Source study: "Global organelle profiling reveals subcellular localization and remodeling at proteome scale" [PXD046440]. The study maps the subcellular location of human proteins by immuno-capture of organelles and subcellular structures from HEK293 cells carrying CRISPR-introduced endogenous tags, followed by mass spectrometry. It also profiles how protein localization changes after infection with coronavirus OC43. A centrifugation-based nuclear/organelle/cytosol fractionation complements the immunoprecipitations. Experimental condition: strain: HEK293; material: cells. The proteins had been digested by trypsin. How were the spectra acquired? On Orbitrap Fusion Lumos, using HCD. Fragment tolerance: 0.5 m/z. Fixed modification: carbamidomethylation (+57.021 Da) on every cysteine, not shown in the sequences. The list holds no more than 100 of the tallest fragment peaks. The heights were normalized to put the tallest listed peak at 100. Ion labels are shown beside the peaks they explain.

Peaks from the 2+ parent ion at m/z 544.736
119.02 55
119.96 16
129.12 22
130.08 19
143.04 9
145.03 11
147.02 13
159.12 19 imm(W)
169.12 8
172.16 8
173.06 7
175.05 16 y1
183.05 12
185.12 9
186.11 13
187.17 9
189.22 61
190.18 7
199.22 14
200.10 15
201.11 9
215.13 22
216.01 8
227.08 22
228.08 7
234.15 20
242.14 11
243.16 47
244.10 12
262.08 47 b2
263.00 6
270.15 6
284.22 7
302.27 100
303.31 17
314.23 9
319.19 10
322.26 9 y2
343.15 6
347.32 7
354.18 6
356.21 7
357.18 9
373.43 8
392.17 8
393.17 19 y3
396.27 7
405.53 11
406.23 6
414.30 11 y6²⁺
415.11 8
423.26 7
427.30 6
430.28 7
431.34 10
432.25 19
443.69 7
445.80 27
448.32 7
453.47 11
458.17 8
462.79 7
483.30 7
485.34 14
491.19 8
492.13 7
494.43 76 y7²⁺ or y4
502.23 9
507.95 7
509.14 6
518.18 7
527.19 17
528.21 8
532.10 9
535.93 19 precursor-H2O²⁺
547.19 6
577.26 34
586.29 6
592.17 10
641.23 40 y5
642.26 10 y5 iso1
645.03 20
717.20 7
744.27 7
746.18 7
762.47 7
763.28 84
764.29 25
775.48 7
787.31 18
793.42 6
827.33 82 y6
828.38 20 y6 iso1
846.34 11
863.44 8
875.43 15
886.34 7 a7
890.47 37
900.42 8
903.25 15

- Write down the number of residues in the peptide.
  8 residues.

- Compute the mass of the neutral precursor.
  Evaluating 2 × (m/z − 1.00728) gives 1087.457 Da.

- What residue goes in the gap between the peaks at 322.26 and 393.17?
  Gap: 70.91 | Match: alanine (A) | Residue mass: 71.04

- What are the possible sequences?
  TCWM[+15.9949]TAFR - high

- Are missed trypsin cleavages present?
  No.